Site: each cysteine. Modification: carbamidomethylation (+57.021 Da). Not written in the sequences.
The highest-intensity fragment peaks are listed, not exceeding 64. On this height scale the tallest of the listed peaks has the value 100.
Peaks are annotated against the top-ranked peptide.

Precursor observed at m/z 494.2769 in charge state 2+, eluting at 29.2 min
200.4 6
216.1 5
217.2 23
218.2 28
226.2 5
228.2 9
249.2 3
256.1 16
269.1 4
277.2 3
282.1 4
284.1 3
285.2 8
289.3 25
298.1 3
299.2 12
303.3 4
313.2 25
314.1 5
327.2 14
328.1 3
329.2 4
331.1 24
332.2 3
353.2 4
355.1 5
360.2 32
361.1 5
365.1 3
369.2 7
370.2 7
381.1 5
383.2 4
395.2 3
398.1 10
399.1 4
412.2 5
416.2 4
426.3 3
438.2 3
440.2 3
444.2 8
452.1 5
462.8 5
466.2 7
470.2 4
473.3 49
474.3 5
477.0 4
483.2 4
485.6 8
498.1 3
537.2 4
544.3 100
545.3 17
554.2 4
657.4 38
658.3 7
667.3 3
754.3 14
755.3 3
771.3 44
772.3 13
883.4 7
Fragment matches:
y2 +AK 218.2
y3 +A 289.3
y4 +A 360.2
y5 +L 473.3
y6 +A 544.3
y7 +L 657.4
y8 +N 771.3
b2 +DT 217.2
b3 +N 331.1
b4 +L 444.2
y8-NH3 754.3
b3-H2O 313.2
b4-H2O 426.3
b5-NH3 498.1
a4 416.2
p-H2O^2+ 485.6
y4 isotope 361.1
y5 isotope 474.3
y6 isotope 545.3
y7 isotope 658.3
y8-NH3 isotope 755.3
y8 isotope 772.3
Match: DTNLALAAAK
Estimated confidence: firm
Molecular formula: C42H74N12O15 | Calculated mass: 986.5397 Da | Bonds covered: 7 of 9 | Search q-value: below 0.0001 | Protein's organism: Bacillus subtilis | Precursor neutral mass: 986.539 Da

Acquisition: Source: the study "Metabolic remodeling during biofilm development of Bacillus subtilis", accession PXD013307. The specimen is from Bacillus subtilis subsp. subtilis NCIB 3610 = ATCC 6051 = DSM 10. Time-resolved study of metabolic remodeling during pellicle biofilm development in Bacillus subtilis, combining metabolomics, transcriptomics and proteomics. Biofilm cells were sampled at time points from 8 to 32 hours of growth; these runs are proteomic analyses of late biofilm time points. Experimental condition: strain: NCIB 3610; material: pellicle biofilm cells; time: 28 h. Proteins were cut into peptides with trypsin. Fragmentation was carried out by HCD. Fragment masses are of low resolution, good to about 0.5 m/z.